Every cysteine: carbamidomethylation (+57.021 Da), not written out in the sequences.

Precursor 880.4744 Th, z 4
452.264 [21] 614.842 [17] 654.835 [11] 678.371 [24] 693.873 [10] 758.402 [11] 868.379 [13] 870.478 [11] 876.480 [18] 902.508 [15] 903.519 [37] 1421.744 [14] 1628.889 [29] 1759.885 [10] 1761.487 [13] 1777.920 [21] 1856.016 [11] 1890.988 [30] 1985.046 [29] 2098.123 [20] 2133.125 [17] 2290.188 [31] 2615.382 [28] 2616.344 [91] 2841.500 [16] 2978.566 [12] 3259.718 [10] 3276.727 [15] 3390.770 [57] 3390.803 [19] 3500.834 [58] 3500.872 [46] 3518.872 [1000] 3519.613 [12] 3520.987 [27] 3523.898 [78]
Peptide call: KNQGLHPKPIDSAELLNEIIAQIKDTANEYR
Certainty: very strong, 99%
PTMs: none; Theoretical neutral mass: 3517.8529 Da; Precursor mass error: +4.4 ppm; Intensity explained: 81%; Backbone bonds with an ion: 15 of 30
Peak annotations: 452.264: b8(2+) | 614.842: b11(2+) | 654.835: y11(2+) | 678.371: b6 | 693.873: b13(2+) | 758.402: b14(2+) | 868.379: y7 | 903.519: b8 | 1421.744: y12 | 1628.889: b15 | 1759.885: y15-H2O | 1777.920: y15 | 1856.016: b17 | 1890.988: y16 | 1985.046: b18 | 2098.123: b19 | 2133.125: y18 | 2616.344: y23 | 2841.500: y25 | 2978.566: y26 | 3259.718: y29-NH3 | 3276.727: y29 | 3390.770: y30 | 3518.872: precursor

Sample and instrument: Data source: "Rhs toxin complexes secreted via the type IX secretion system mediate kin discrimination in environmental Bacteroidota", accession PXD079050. In terms of species, the sample is from Chryseobacterium nematophagum. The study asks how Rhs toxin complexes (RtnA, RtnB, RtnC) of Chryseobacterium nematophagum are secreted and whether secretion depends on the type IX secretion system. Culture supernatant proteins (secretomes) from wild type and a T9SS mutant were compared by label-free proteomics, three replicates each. Recorded for this sample: material: culture supernatant (secreted proteins); time: overnight culture; extract: TCA precipitation. The digest was prepared with trypsin. MS/MS acquired on timsTOF HT.